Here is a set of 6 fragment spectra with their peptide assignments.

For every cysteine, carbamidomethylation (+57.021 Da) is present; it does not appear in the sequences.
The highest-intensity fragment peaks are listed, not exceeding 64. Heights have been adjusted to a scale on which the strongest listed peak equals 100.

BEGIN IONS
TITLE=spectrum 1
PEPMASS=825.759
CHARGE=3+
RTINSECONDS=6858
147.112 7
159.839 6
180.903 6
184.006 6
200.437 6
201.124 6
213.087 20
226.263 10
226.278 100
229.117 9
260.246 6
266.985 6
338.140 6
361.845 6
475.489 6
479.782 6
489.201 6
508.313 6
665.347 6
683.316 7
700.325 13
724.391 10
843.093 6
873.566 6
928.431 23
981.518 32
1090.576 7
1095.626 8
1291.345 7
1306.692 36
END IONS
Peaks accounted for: y_1 +K (147.112) | y_4 +VVY (508.313) | y_6 +TD (724.391) | y_9 +GSL (981.518) | y_12 +PDI (1306.692) | b_8 (700.325) | b_10 +ID (928.431)
Proposed sequence: TGGNAADLIDLQPDIGSLTDVVYK (high)

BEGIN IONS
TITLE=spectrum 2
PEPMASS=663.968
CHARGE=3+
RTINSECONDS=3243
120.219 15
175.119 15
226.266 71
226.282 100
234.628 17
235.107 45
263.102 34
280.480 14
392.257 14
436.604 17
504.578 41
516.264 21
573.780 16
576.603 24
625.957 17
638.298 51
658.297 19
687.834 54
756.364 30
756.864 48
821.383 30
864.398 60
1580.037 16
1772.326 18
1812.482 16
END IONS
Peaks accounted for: y_1 +R (175.119) | y_9++ (516.264) | y_10++ +D (573.780) | y_11++ +E (638.298) | y_12++ +V (687.834) | y_13++ +H (756.364) | y_15++ +SE (864.398) | y_15+++ (576.603) | b_2 +DF (263.102) | a_2 (235.107) | precursor-NH3+++ (658.297) | y_13++ isotope (756.864)
Proposed sequence: DFSEHVEDVSEAEANRR (high)

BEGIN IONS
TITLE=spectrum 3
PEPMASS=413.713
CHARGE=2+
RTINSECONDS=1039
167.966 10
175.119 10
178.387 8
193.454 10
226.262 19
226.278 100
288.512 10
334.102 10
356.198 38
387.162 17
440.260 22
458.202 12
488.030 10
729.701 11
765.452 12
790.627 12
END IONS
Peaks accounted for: y_1 +R (175.119) | y_4 +APP (440.260) | y_6++ +RD (356.198) | b_3 +DRD (387.162) | b_4 +A (458.202)
Proposed sequence: DRDAPPR (high)

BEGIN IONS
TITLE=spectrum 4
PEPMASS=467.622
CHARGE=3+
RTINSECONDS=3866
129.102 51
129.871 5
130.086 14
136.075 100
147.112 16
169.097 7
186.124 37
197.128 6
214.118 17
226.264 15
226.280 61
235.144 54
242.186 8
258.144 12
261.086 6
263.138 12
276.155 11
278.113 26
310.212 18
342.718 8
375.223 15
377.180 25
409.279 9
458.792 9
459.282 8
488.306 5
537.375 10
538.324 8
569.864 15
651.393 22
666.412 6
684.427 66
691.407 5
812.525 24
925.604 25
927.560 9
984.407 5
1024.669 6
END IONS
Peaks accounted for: y_1 +K (147.112) | y_2 +E (276.155) | y_3 +V (375.223) | y_4 +L (488.306) | y_6 +PV (684.427) | y_6++ (342.718) | y_7 +K (812.525) | y_8 +L (925.604) | y_9 +V (1024.669) | y_10++ +N (569.864) | y_11++ +Y (651.393) | b_2 +VY (263.138) | b_3 +N (377.180) | y_1-H2O (129.102) | y_1-NH3 (130.086) | y_2-H2O (258.144) | y_6-H2O (666.412) | a_2 (235.144) | internal NV-CO (186.124) | internal PV (197.128) | internal NV (214.118) | internal LK (242.186) | internal YN (278.113) | internal PVL (310.212) | internal PVLV (409.279) | internal PVLVE (538.324) | immonium Y (136.075)
Proposed sequence: VYNVLKPVLVEK (very high)

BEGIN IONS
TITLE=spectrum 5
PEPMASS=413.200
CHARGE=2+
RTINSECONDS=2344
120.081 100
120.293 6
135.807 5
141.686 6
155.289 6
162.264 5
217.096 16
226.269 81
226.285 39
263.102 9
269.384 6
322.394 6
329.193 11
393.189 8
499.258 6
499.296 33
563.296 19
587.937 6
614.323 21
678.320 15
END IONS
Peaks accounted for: y_3 +AM[+15.9949]R (393.189) | y_5 +GL (563.296) | y_6 +D (678.320) | b_2 +FD (263.102) | y_3-CH4SO (329.193) | y_5-CH4SO (499.296) | y_6-CH4SO (614.323) | immonium F (120.081)
Proposed sequence: FDGLAM[+15.9949]R (high)

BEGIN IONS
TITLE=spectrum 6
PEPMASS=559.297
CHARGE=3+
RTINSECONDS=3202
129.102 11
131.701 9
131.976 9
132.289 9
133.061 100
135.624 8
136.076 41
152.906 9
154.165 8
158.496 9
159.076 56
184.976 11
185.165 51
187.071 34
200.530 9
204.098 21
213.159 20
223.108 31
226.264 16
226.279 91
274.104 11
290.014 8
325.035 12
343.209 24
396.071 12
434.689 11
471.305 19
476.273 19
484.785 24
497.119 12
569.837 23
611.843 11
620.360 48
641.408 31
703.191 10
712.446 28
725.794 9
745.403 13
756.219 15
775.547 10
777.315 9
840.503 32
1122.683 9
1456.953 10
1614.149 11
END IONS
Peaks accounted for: y_3 +PAR (343.209) | y_4 +K (471.305) | y_6 +GL (641.408) | y_7 +A (712.446) | y_8 +Q (840.503) | y_9++ +Q (484.785) | y_11++ +GL (569.837) | y_12++ +T (620.360) | y_14++ +SY (745.403) | b_2 +DA (187.071) | b_3 +S (274.104) | y_9-NH3++ (476.273) | y_12-NH3++ (611.843) | a_2 (159.076) | immonium Y (136.076)
Proposed sequence: DASYTGLQQAGLKPAR (very high)

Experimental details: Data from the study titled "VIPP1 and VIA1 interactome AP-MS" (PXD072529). Species listed for the study: Synechocystis sp. PCC 6803 and Chlamydomonas reinhardtii. The study identifies interaction partners of the chloroplast protein VIA1 and the thylakoid remodelling factor VIPP1, using FLAG and anti-VIPP1 co-immunoprecipitation with mass spectrometry in Chlamydomonas reinhardtii under standard and high light, in wild type and via1 backgrounds, with bead-only or untagged controls. A FLAG IP of a tagged VIA1 ortholog in Synechocystis sp. PCC 6803 tests conservation. Digitonin lysis, anti-VIPP1 (Protein A Dynabeads) or anti-FLAG M2 immunoprecipitation, SDS-PAGE, in-gel reduction, alkylation and trypsin digestion; nano-LC C18 with Orbitrap Exploris 480 FAIMS DDA or Orbitrap Astral DIA. Recorded for this sample: extract: co-immunoprecipitation eluate, in-gel trypsin digest. The digesting enzyme was trypsin. The experiment used HCD for fragmentation.